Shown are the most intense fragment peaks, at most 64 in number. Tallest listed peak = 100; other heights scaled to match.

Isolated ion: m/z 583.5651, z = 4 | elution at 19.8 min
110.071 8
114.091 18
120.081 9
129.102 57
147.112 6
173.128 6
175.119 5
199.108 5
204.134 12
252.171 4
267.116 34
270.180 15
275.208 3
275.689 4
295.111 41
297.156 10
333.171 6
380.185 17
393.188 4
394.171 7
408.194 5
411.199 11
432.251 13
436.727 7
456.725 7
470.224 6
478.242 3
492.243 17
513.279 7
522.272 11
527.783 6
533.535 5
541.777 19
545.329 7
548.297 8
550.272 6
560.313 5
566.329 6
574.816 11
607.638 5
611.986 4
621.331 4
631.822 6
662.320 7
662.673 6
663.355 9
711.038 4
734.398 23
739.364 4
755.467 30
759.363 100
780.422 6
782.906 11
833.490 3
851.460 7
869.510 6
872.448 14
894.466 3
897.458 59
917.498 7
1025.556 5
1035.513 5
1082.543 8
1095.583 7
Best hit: SLKQSLSEERDLNASLQKER [0.90]
Molecular formula: C96H167N31O36
Calculated mass: 2330.2190 Da
Share of listed intensity explained: 5%
Bonds covered: 5 of 19
From protein: Uncharacterized protein (Amuc_2114, B2UPP5)
Species: Akkermansia muciniphila
Precursor neutral mass: 2330.231 Da
Residues whose order the peaks leave open: S1-L2, K3-S5, L6-L16, K18-E19
Ion assignments: 173.13 = a2, 175.12 = y1, 432.25 = y3, 560.31 = y4, 711.04 = y18+++, 894.47 = y15++

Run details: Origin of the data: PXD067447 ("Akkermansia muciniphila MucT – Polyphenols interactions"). The sample originates from Akkermansia muciniphila ATCC BAA-835. Conditions of this sample: strain: MucT (ATCC BAA-835); material: cells; medium: basal medium; treatment: vehicle control; time: 21 h. Proteins were subjected to digestion with trypsin. Peptides were fragmented with HCD and the spectra were recorded on Orbitrap Exploris 480.